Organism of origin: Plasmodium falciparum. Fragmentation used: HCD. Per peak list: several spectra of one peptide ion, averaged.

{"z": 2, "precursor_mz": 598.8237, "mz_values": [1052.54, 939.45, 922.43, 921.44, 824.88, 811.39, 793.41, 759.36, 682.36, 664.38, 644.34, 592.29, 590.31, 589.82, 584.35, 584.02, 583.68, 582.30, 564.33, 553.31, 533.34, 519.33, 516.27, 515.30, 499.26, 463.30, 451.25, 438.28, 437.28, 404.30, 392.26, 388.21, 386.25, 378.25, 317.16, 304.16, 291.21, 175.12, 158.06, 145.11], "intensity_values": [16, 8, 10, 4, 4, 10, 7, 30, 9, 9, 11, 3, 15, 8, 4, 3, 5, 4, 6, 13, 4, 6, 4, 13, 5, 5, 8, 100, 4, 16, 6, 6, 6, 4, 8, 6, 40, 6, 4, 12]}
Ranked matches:
* [+144.1021]-LQEEDFK[+144.1021] (99%)
PTMs: an iTRAQ 4-plex tag on the N-terminus and an iTRAQ 4-plex tag on K7
Elemental formula: C48[13C]6H85N11[15N]2O17
Theoretical neutral mass: 1195.6328 Da
Backbone bonds with an ion: 6 of 6
Peak annotations: 438.28 is y2, 291.21 is y1, 759.36 is b5, 590.31 is p-NH3++, 553.31 is y3, 515.30 is b3, 145.11 is whole tag, 644.34 is b4, 811.39 is y5, 922.43 is y6-NH3, 682.36 is y4, 589.82 is p-H2O++, 939.45 is y6, 386.25 is b2, 921.44 is y6-H2O